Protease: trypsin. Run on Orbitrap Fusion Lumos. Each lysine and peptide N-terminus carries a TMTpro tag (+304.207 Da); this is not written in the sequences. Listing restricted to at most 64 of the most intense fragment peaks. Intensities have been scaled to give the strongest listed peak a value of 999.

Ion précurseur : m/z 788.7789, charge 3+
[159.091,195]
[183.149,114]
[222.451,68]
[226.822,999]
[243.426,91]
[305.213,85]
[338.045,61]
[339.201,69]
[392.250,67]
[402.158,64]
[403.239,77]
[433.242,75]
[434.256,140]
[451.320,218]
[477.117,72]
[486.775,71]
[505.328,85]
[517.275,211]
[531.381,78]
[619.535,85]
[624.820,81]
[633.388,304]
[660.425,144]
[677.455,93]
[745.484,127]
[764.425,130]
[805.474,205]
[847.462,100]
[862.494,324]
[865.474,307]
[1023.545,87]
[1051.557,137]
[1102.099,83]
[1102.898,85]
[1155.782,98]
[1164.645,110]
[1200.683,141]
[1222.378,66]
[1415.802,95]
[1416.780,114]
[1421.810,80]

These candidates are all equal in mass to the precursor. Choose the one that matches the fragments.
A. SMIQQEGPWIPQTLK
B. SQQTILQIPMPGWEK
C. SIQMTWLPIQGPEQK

C fits best. Matches among the b and y ions: 3 for A, 4 for B and 12 for C.

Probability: 99%
Annotation:
| m/z | ion |
|---|---|
| 862.494 | y5 |
| 865.474 | b5 |
| 633.388 | b3 |
| 451.320 | y1 |
| 805.474 | y4 |
| 159.091 | imm W |
| 1200.683 | y8 |
| 1051.557 | b6 |
| 764.425 | b4 |
| 1164.645 | b7 |
| 847.462 | b5-H2O |
| 305.213 | whole tag |
| 505.328 | b2 |
| 403.239 | y4(2+) |
| 486.775 | y6-H2O(2+) |
| 339.201 | internal PIQ |
| 392.250 | b1 |